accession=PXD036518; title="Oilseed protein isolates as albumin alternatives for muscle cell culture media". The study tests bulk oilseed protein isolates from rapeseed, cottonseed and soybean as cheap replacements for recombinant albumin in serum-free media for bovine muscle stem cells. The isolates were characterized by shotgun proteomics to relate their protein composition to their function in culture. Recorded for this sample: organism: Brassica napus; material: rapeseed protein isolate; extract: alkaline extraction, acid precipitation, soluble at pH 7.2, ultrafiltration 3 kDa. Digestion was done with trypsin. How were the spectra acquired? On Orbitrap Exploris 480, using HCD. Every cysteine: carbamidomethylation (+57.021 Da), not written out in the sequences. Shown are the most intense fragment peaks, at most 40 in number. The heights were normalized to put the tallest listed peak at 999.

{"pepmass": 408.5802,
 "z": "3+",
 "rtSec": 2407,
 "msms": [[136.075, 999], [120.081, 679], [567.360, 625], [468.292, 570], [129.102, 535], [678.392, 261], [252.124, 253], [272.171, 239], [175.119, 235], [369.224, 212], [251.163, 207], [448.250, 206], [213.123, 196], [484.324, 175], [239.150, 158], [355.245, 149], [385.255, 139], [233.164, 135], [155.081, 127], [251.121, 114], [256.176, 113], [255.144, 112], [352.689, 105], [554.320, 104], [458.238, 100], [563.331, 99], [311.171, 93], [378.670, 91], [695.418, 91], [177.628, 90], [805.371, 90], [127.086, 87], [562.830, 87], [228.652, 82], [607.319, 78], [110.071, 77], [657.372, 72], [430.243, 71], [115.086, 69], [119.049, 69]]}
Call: VKGPFQVVRPP
Confidence: secure, 99%
Other contenders: none found
Chemical formula: C58H94N16O13 | Calculated mass: 1222.7186 Da | Mass error: +0.1 ppm | Bonds covered: 6 of 10 | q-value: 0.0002 | Measured neutral mass: 1222.719 Da | Residues whose order the peaks leave open: K2-F5
Peak annotations: 120.081 -> imm(F), 213.123 -> y2, 355.245 -> int(VVR), 369.224 -> y3, 430.243 -> int(KGPF), 468.292 -> y4, 554.320 -> y10-NH3++, 562.830 -> y10++, 563.331 -> y10++ 13C, 567.360 -> y5, 657.372 -> b6, 678.392 -> y6-NH3, 695.418 -> y6